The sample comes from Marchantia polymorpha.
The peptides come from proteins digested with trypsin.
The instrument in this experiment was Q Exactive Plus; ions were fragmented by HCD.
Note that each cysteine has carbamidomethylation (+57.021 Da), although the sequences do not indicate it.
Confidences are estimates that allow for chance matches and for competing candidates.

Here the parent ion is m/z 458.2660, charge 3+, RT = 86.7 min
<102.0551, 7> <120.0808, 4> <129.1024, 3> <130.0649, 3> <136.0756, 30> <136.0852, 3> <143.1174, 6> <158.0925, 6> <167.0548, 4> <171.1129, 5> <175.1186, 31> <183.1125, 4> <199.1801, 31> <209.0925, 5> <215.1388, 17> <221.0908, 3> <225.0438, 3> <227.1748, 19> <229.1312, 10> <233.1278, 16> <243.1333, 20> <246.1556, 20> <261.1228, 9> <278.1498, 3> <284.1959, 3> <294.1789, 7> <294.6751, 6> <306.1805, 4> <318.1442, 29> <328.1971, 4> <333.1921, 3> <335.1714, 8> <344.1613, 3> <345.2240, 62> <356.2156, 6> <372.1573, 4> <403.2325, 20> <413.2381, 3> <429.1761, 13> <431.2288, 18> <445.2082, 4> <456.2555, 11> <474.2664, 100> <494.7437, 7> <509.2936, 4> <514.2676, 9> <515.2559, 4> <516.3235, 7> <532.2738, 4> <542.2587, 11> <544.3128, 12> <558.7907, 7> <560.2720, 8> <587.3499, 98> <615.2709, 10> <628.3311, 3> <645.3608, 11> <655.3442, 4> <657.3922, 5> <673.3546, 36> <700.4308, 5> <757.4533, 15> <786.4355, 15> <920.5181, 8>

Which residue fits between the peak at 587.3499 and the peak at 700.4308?
Gap 113.0809: leucine or isoleucine (L/I), residue mass 113.0841.

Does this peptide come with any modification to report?
No, none.

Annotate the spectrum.
102.0551: immonium E | 136.0756: immonium Y | 143.1174: GI-CO internal | 158.0925: y1-NH3 | 171.1129: GI internal | 175.1186: y1 | 199.1801: a2 | 215.1388: LE-CO internal | 221.0908: YG internal | 227.1748: b2 | 229.1312: y2-NH3 | 233.1278: PY-CO internal | 243.1333: LE internal | 246.1556: y2 | 261.1228: PY internal | 284.1959: GIL internal | 294.1789: y5^2 | 318.1442: PYG internal | 328.1971: y3-NH3 | 345.2240: y3 | 356.2156: b3 | 413.2381: GILE internal | 431.2288: PYGI internal | 456.2555: y4-H2O | 474.2664: y4 | 509.2936: y9^2 | 544.3128: PYGIL internal | 587.3499: y5 | 645.3608: a6 | 655.3442: b6-H2O | 673.3546: b6 | 700.4308: y6 | 757.4533: y7 | 786.4355: b7 | 920.5181: y8

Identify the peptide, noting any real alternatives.
#1 LLEPYGILEVAR, 99%

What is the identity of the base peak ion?
m/z 474.2664 = y4; the last 4 residues (EVAR), charge 1+.

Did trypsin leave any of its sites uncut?
No site was missed.

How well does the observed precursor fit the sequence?
m/z calculated: 458.2660. Resulting error: 0.0 ppm.